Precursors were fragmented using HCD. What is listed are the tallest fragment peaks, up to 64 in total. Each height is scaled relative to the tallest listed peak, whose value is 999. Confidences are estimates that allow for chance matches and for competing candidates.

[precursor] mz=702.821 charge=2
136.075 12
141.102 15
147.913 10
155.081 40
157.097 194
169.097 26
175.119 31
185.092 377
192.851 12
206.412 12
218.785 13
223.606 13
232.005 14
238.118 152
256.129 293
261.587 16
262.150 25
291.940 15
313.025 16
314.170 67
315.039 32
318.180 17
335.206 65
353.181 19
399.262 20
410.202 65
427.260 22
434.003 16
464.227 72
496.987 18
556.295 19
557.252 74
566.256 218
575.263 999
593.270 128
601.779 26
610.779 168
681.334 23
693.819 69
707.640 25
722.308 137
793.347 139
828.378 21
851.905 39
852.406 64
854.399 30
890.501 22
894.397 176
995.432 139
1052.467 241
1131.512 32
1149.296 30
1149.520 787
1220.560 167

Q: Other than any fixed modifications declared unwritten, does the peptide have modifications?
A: No.

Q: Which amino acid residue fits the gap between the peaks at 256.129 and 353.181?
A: The interval measures 97.052 and matches proline (P), residue mass 97.053.

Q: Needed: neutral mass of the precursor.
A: 1403.627 Da, calculated as (m/z − 1.00728) × 2.

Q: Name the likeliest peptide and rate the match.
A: SPAPGTTAEEAMSR (confidence 99%)

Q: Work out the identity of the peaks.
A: int(PA-CO) at 141.102; int(PG) at 155.081; a2 at 157.097; int(PA) at 169.097; y1 at 175.119; b2 at 185.092; b3-H2O at 238.118; b3 at 256.129; y2 at 262.150; b4 at 353.181; b5 at 410.202; y4 at 464.227; int(PGTTAE) at 557.252; y11-H2O++ at 566.256; y11++ at 575.263; y5 at 593.270; y12-H2O++ at 601.779; y12++ at 610.779; precursor-H2O++ at 693.819; y6 at 722.308; y7 at 793.347; y8 at 894.397; y10 at 1052.467; y11-H2O at 1131.512; y11 at 1149.520; y12 at 1220.560

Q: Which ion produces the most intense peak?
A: The signal at m/z 575.263 corresponds to y11++, namely the last 11 residues (PGTTAEEAMSR), charge 2+.